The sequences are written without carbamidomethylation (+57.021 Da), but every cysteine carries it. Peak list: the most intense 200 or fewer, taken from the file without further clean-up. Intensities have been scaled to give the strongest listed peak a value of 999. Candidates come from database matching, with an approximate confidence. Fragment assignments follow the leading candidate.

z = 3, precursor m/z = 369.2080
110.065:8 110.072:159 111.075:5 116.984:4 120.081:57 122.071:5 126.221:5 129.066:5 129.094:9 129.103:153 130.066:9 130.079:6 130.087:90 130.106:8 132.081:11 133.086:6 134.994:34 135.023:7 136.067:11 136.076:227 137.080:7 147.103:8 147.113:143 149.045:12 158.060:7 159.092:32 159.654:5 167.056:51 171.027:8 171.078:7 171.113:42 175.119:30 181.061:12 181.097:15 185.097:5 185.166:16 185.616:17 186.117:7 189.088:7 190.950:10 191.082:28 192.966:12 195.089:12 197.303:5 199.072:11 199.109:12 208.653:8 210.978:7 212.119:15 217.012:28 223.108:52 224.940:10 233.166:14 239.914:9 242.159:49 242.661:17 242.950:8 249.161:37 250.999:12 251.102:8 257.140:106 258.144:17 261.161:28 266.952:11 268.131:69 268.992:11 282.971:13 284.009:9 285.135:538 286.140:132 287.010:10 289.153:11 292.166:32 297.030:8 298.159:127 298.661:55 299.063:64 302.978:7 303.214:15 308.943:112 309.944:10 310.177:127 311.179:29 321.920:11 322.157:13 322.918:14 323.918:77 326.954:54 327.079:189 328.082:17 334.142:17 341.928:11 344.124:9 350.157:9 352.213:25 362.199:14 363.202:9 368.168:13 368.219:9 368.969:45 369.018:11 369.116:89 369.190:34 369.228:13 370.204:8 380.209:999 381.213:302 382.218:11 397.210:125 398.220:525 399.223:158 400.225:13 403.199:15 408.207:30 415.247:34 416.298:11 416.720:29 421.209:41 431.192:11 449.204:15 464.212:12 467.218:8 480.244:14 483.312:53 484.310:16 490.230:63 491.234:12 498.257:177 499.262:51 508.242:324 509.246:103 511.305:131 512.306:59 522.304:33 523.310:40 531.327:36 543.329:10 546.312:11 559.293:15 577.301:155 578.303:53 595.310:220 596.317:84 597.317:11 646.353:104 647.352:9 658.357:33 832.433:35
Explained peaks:
b3-18: 380.209
b2: 285.135
b3: 398.220
b3-18 iso1: 381.213
imm Y: 136.076
y5: 595.310
y4: 498.257
imm H: 110.072
internal-IPTS: 399.223
y5-18: 577.301
y1-18: 129.103
y1: 147.113
internal-PTS: 286.140
b4: 511.305
y5^2: 298.159
y2: 310.177
y3: 397.210
a2: 257.140
y1-17: 130.087
y5 iso1: 596.317
internal-PTS-18: 268.131
b4 iso1: 512.306
imm F: 120.081
y5^2 iso1: 298.661
a4: 483.312
y5-18 iso1: 578.303
internal-SY-28: 223.108
y4 iso1: 499.262
y2-18: 292.166
y2 iso1: 311.179
internal-FL: 261.161
a2 iso1: 258.144
internal-PTSY: 449.204
internal-FL-28: 233.166
y4-18: 480.244
internal-IPTS iso1: 400.225
y3^2: 199.109
y5-18^2: 289.153
b3-18 iso2: 382.218
y5 iso2: 597.317
internal-SY: 251.102
internal-TS: 189.088
imm Y iso1: 137.080
internal-TS-18: 171.078
imm H iso1: 111.075
Assignment: HFLIPTSYK, 0.99
Mods: none | Chemical formula: C54H80N12O13 | Calculated mass: 1104.5968 Da | Error: +4.9 ppm | Cleavages seen: 7 of 8 | Protein match: Protein THEMIS (THEMIS, Q8N1K5) | Position in protein: 331-339 | Species: Homo sapiens | Precursor neutral mass: 1104.602 Da | Residues the ladder does not order: H1-F2

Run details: Sample species: Homo sapiens. Digestion protease: trypsin. Tandem mass spectra were obtained by HCD.